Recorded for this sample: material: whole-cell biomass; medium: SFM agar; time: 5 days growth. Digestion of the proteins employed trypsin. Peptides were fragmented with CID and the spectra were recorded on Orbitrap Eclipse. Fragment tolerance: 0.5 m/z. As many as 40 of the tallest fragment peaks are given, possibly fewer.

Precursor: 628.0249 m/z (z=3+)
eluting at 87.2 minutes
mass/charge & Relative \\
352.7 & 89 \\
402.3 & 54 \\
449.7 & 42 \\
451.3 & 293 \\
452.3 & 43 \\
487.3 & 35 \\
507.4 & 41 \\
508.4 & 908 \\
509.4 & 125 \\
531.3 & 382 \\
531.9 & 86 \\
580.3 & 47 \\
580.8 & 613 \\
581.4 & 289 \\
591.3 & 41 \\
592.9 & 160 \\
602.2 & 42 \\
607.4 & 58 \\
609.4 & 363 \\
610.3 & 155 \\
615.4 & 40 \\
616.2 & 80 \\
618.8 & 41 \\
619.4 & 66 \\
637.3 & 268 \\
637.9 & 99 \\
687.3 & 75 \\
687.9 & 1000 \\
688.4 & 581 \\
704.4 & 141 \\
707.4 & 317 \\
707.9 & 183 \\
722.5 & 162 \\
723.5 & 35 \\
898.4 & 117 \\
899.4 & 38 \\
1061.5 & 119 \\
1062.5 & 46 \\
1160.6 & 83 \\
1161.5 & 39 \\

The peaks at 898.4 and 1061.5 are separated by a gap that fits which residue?
The match is tyrosine (Y): gap 163.1, residue mass 163.1.

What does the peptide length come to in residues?
It contains 11 residues.

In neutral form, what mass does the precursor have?
1881.053 Da, obtained as 3 × (m/z − 1.00728).

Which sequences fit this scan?
[TMTpro]-YFPGEYVLTGK[TMTpro]
Confidence in the match: secure

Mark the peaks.
y1 at 451.3, y2 at 508.4, y3 at 609.4, y4 at 722.5, y10++ at 707.9, b2 at 615.4, b5 at 898.4, b5++ at 449.7, b6 at 1061.5, b6++ at 531.3, b7 at 1160.6, b7++ at 580.8, b8++ at 637.3, b9++ at 687.9, y3-H2O at 591.3, y4-H2O at 704.4, y5-H2O++ at 402.3, y1 iso1 at 452.3, y2 iso1 at 509.4, y3 iso1 at 610.3, y4 iso1 at 723.5, b5 iso1 at 899.4, b6 iso1 at 1062.5, b7 iso1 at 1161.5

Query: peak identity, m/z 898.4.
The peak at m/z 898.4 is assigned to b5, which represents the first 5 residues (YFPGE), charge 1+.

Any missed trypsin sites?
Zero missed sites.

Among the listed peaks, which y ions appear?
y1, y2, y3, y4 and y10.